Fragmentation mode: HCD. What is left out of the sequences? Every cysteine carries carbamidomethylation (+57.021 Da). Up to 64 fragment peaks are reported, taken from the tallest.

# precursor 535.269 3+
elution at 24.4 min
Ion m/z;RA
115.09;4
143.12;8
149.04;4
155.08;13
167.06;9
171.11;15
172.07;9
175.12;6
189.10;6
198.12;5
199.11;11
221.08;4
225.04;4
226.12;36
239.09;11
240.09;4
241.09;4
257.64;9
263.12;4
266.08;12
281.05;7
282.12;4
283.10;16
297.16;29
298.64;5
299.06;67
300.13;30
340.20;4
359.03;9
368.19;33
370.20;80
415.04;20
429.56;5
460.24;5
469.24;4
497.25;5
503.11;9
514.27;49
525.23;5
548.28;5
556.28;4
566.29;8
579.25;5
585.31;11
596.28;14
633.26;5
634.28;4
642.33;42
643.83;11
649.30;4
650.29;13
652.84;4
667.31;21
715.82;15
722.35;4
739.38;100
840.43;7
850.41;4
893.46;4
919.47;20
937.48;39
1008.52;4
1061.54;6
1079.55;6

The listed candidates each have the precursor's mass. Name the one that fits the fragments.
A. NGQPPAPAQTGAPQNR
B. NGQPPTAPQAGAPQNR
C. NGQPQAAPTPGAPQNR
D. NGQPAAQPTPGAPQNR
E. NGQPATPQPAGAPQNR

C: NGQPQAAPTPGAPQNR. The counts of b and y ions that match are 8 for A, 8 for B, 17 for C, 14 for D and 8 for E.

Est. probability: 99%
Interpreted peaks: y1 +R at 175.12 | y4 +PQN at 514.27 | y4++ at 257.64 | y5 +A at 585.31 | y6 +G at 642.33 | y7 +P at 739.38 | y7++ at 370.20 | y8 +T at 840.43 | y9 +P at 937.48 | y9++ at 469.24 | y10 +A at 1008.52 | y11 +A at 1079.55 | y13++ +PQ at 652.84 | b2 +NG at 172.07 | b3 +Q at 300.13 | b6 +PQA at 596.28 | b7 +A at 667.31 | y4-NH3 at 497.25 | y7-NH3 at 722.35 | y9-H2O at 919.47 | y9-H2O++ at 460.24 | y11-H2O at 1061.54 | y13-H2O++ at 643.83 | b3-H2O at 282.12 | b3-NH3 at 283.10 | b6-NH3 at 579.25 | b7-H2O at 649.30 | b7-NH3 at 650.29 | int PG at 155.08 | int PT-CO at 171.11 | int QP-CO at 198.12 | int PT at 199.11 | int QP at 226.12 | int PQA at 297.16 | int PQAA at 368.19 | int PQAAPT at 566.29